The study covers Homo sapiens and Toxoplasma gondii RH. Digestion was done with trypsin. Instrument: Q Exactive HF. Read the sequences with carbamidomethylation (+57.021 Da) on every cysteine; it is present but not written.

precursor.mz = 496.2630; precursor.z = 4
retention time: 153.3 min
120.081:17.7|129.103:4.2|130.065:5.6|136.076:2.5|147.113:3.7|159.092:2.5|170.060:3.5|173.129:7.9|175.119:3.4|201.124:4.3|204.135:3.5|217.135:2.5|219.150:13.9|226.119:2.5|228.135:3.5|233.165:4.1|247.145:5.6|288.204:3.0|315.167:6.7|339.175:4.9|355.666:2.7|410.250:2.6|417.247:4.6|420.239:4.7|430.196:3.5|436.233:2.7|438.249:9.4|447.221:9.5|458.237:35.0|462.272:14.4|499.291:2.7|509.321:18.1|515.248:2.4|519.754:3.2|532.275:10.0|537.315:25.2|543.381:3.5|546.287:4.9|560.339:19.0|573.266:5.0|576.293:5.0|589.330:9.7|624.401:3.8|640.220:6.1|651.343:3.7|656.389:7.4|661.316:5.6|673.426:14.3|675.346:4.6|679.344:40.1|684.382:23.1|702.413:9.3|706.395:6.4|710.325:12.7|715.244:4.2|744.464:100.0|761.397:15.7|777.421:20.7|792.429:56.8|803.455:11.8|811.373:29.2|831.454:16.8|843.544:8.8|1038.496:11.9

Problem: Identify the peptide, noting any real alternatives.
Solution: RPPSVFFINITHDPEGR (99%)

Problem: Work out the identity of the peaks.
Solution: {"Imm-F": 120.081, "y1": 175.119, "y6^2": 355.666, "a4": 410.250, "b4-H2O": 420.239, "b4": 438.249, "y4": 458.237, "a5": 509.321, "y9^2": 519.754, "b5": 537.315, "y5": 573.266, "y10^2": 576.293, "a6": 656.389, "b6": 684.382, "y6": 710.325, "a7": 803.455, "y7": 811.373, "b7": 831.454, "y9": 1038.496}
Another precursor seems to contribute: SLLFDELR, charge 2, m/z 496.78; its peaks: b2 201.124, y2 288.204, y3 417.247, y4 532.275, y5 679.344, y6 792.429